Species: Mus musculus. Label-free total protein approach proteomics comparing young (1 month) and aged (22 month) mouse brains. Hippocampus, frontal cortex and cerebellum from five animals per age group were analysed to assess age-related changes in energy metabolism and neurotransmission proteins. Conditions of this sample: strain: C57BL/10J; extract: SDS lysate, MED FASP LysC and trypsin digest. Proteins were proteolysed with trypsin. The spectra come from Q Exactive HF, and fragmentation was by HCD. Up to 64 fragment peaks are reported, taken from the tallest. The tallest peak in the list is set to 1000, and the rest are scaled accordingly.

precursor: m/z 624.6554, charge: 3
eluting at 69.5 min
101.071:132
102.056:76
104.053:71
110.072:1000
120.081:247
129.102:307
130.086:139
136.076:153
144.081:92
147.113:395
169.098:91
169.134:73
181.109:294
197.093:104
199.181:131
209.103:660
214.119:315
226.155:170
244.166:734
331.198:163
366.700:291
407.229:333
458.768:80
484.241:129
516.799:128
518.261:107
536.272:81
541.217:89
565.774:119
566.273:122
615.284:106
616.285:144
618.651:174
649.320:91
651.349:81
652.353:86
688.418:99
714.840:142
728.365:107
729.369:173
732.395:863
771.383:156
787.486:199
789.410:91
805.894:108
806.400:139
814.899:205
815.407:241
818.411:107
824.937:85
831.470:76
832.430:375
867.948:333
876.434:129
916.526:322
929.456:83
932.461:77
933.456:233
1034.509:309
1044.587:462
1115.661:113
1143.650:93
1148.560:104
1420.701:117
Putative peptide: HASNMLGELRTSMLSPK 99%
Bond coverage: 9 of 16; Protein: Vacuolar protein sorting-associated protein 35 (Vps35, Q9EQH3); Protein positions: 45-61; Organism: Mus musculus; Precursor neutral mass: 1870.944 Da; Order not shown by the fragments: S3-M5, L6-E8, L9-S12
Peak identities: y1 = 147.11 | y2 = 244.17 | y3 = 331.20 | y9++ = 516.80 | y15++ = 832.43 | y16++ = 867.95 | b2 = 209.10 | b5 = 541.22 | b12++ = 649.32 | b13++ = 714.84 | b14++ = 771.38 | b15++ = 814.90 | y1-H2O = 129.10 | y1-NH3 = 130.09 | y2-H2O = 226.16 | b15-H2O++ = 805.89 | a2 = 181.11 | precursor-H2O+++ = 618.65 | imm(E) = 102.06 | imm(M) = 104.05 | imm(H) = 110.07 | b15-H2O++ isotope = 806.40 | b15++ isotope = 815.41
Probably co-isolated: VNTGFLMSSYK, 2+, precursor 623.81. Ions: b2 = 214.12 | y4 = 484.24 | y5 = 615.28 | y6 = 728.37 | y8 = 932.46